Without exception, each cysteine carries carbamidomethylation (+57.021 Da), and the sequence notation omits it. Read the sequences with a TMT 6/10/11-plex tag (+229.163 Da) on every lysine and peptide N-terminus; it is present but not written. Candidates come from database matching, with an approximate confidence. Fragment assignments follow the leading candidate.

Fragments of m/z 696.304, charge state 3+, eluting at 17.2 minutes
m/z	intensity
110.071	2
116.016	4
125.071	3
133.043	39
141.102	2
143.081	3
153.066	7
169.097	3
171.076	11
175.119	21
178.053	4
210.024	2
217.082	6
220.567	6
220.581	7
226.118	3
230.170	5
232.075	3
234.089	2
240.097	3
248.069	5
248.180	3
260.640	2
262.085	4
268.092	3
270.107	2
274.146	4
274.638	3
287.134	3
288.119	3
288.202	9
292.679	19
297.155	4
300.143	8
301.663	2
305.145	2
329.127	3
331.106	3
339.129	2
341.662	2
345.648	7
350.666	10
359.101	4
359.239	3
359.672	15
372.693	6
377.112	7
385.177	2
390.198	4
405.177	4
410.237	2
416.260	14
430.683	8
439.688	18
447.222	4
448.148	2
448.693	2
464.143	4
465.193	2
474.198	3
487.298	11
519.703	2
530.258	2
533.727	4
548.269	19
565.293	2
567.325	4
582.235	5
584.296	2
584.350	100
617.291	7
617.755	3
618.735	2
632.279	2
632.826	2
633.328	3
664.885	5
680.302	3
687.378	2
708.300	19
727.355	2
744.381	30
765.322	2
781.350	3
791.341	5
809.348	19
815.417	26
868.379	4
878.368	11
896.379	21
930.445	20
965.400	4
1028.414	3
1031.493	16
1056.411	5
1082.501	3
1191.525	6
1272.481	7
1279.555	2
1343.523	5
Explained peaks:
| m/z | ion |
|---|---|
| 175.12 | y1 |
| 288.20 | y2 |
| 359.24 | y3 |
| 416.26 | y4 |
| 487.30 | y5 |
| 584.35 | y6 |
| 292.68 | y6^2 |
| 744.38 | y7 |
| 372.69 | y7^2 |
| 815.42 | y8 |
| 930.45 | y9 |
| 1031.49 | y10 |
| 1191.53 | y11 |
| 390.20 | b1 |
| 447.22 | b2 |
| 548.27 | b3 |
| 708.30 | b4 |
| 809.35 | b5 |
| 896.38 | b6 |
| 1056.41 | b7 |
| 1272.48 | b9 |
| 1343.52 | b10 |
| 567.33 | y6-NH3 |
| 727.36 | y7-NH3 |
| 530.26 | b3-H2O |
| 791.34 | b5-H2O |
| 878.37 | b6-H2O |
| 680.30 | a4 |
| 781.35 | a5 |
| 868.38 | a6 |
| 1028.41 | a7 |
| 141.10 | internal PA-CO |
| 169.10 | internal PA |
| 217.08 | internal TD |
| 226.12 | internal PAG |
| 232.08 | internal AC |
| 234.09 | internal TC-CO |
| 248.07 | internal SC |
| 262.09 | internal TC |
| 270.11 | internal TDA-H2O |
| 288.12 | internal TDA |
| 297.16 | internal PAGA |
| 329.13 | internal ACP |
| 359.10 | internal CTD-H2O |
| 377.11 | internal CTD |
| 410.24 | internal PAGAI |
| 448.15 | internal CTDA |
| 464.14 | internal SCTD |
| 133.04 | imm. C(cam) |
| 230.17 | whole tag |
Suggested sequence: CGTCTSCTDACPAGAIR
How sure: very strong
Modified residues: only the fixed ones | Formula: C77[13C]4H136N25[15N]O30S4 | Share of listed intensity explained: 71% | Cleavages seen: 16 of 16 | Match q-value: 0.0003 | Protein's organism: Oceanidesulfovibrio marinus | Observed mass: 2085.890 Da | Residues the ladder does not order: none

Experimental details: In terms of species, the sample is from Oceanidesulfovibrio marinus. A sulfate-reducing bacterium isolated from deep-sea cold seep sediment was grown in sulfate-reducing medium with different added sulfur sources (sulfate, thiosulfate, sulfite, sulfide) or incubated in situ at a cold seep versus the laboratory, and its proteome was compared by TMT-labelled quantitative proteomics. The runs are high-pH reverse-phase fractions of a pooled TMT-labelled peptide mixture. Recorded for this sample: run type: fraction series; strain: CS1; material: cells. Digestion protease: trypsin. How were the spectra acquired? On Q Exactive Plus, using HCD.